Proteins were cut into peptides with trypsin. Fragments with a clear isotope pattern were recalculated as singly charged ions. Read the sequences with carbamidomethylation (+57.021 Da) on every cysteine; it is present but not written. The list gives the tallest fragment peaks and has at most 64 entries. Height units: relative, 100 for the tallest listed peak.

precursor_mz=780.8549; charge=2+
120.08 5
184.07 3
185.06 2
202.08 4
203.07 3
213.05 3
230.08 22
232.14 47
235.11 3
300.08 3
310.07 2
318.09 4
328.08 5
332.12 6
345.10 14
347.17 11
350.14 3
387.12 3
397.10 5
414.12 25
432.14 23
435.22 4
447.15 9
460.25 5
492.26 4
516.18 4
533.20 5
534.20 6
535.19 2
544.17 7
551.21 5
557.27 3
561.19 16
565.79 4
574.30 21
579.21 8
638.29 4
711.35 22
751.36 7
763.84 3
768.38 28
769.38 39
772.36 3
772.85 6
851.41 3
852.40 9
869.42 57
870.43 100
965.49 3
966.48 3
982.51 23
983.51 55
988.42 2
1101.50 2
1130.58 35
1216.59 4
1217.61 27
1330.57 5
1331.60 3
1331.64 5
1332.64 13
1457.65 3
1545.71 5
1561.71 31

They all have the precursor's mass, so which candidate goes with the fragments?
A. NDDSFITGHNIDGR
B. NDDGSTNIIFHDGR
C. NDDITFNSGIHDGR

Result: A, NDDSFITGHNIDGR. The b and y ion matches total 14 for A, 6 for B and 6 for C.

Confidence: 0.99
Ions assigned:
120.08  imm. F
185.06  int DS-H2O
202.08  a2
203.07  int DS
213.05  b2-NH3
230.08  b2
232.14  y2
235.11  int SF
300.08  int DDS-H2O
318.09  int DDS
328.08  b3-NH3
332.12  int DSF-H2O
345.10  b3
347.17  y3
350.14  int DSF
414.12  b4-H2O
432.14  b4
435.22  y8++
460.25  y4
551.21  a5
557.27  y5-NH3
561.19  b5-H2O
574.30  y5
579.21  b5
711.35  y6
768.38  y7
851.41  y8-H2O
852.40  y8-NH3
869.42  y8
982.51  y9
1331.64  y12